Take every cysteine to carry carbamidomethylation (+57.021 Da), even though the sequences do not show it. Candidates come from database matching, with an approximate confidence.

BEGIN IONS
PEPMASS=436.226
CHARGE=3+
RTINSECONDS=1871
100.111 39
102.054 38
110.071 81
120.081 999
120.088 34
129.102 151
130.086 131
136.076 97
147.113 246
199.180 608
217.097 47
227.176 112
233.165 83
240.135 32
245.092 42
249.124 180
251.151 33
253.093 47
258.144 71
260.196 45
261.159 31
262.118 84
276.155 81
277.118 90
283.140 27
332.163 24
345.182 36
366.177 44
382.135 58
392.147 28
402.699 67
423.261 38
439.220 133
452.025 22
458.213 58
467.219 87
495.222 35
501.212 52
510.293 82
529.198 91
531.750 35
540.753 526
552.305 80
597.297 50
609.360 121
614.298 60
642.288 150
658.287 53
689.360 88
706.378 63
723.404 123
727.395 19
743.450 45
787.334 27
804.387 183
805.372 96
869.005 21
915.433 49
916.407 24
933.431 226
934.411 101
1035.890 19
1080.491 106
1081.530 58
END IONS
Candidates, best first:
#1 LIFEDHIYEK [confident]
Modified residues: none
Formula: C62H91N13O18
Monoisotopic mass: 1305.6605 Da
Share of listed intensity explained: 76%
Precursor neutral mass: 1305.656 Da
Stretches of unproven order: none
Fragment annotation: 147.113 (y1), 276.155 (y2), 439.220 (y3), 552.305 (y4), 689.360 (y5), 345.182 (y5++), 804.387 (y6), 402.699 (y6++), 933.431 (y7), 467.219 (y7++), 1080.491 (y8), 540.753 (y8++), 597.297 (y9++), 227.176 (b2), 129.102 (y1-H2O), 130.086 (y1-NH3), 258.144 (y2-H2O), 915.433 (y7-H2O), 916.407 (y7-NH3), 458.213 (y7-H2O++), 531.750 (y8-H2O++), 199.180 (a2), 233.165 (internal-IF-CO), 249.124 (internal-FE-CO), 251.151 (internal-HI), 253.093 (internal-DH), 261.159 (internal-IF), 277.118 (internal-FE), 366.177 (internal-DHI), 382.135 (internal-EDH), 392.147 (internal-FED), 495.222 (internal-EDHI), 102.054 (imm(E)), 110.071 (imm(H)), 120.081 (imm(F)), 136.076 (imm(Y))

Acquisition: Derived from Homo sapiens. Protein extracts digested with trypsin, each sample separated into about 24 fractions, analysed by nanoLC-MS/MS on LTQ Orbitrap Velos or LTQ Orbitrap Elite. The peptide ions were fragmented by HCD.